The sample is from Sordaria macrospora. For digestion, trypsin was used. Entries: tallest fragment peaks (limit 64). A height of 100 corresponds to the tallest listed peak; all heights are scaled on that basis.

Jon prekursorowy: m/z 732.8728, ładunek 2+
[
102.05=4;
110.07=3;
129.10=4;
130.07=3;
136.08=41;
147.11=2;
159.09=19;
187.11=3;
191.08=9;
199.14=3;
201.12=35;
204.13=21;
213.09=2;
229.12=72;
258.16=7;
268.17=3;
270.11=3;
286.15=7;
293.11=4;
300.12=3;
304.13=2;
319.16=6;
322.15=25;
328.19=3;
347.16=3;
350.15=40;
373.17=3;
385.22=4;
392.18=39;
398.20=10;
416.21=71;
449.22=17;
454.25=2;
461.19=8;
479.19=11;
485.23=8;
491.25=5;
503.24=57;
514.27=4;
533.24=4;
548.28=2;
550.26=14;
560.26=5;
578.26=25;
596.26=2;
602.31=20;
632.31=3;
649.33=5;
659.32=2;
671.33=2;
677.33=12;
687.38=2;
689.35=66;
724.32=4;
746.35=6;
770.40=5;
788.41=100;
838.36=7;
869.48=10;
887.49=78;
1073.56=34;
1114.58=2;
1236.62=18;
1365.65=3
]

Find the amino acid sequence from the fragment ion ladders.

The precursor ion at m/z 732.8728 carries charge 2+, so its neutral mass is 1463.731 Da.

With water plus a proton (19.018) as the starting point, the y ladder from the C-terminus reads:
y1 147.11: +128.09 = K
y2 204.13: +57.02 = G
y3 319.16: +115.03 = D
y4 416.21: +97.05 = P
y5 503.24: +87.03 = S
y6 602.31: +99.07 = V
y7 689.35: +87.04 = S
y8 788.41: +99.06 = V
y9 887.49: +99.08 = V
y10 1073.56: +186.07 = W
y11 1236.62: +163.06 = Y
What is left from the last y ion to MH+: 228.12 = tentatively D + L/I, or E + V, order unknown

Here is the b series, read from the N-terminus and starting from a proton (1.007):
b2 229.12: +228.11 = tentatively D + L/I, or E + V, or M + P, order unknown
b3 392.18: +163.06 = Y
b4 578.26: +186.08 = W
b5 677.33: +99.07 = V

The steps fix {228.11}YWVVSVSPDGK, where a mass stands for residues that they leave open.

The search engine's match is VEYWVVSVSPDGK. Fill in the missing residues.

228.11 Da is VE, whose residues add up to 228.111.
Whole peptide: calculated 1463.730 Da, measured 1463.731.

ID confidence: 99%
Marked peaks: 147.11 y1, 204.13 y2, 319.16 y3, 416.21 y4, 503.24 y5, 602.31 y6, 689.35 y7, 788.41 y8, 887.49 y9, 1073.56 y10, 1236.62 y11, 229.12 b2, 392.18 b3, 578.26 b4, 677.33 b5, 129.10 y1-H2O, 187.11 y2-NH3, 398.20 y4-H2O, 485.23 y5-H2O, 671.33 y7-H2O, 770.40 y8-H2O, 869.48 y9-H2O, 659.32 b5-H2O, 201.12 a2, 550.26 a4, 649.33 a5, 199.14 internal-VV, 213.09 internal-PD, 270.11 internal-PDG, 293.11 internal-EY, 300.12 internal-SPD, 322.15 internal-YW-CO, 350.15 internal-YW, 385.22 internal-WVV, 449.22 internal-YWV, 479.19 internal-EYW, 548.28 internal-YWVV, 102.05 E immonium, 136.08 Y immonium, 159.09 W immonium
Probable co-eluting peptide: HSEEIQNLMGQLENANQIK, 3+, precursor 732.70. Ions: 596.26 b5, 687.38 y6, 724.32 b6, 1114.58 y10